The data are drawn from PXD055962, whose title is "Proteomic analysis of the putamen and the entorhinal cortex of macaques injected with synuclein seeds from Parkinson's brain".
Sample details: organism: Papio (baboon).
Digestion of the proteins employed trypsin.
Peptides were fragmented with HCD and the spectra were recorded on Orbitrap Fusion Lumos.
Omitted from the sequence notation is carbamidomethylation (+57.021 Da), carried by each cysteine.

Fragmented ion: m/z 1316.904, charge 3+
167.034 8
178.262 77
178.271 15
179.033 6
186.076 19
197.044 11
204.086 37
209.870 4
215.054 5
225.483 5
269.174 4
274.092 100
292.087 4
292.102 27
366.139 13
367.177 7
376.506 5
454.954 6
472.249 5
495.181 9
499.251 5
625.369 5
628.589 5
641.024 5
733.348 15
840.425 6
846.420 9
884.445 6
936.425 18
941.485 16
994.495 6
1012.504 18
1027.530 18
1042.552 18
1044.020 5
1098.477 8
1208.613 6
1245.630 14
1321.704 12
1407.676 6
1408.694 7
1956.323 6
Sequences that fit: unassigned
Neutral mass: 3947.690 Da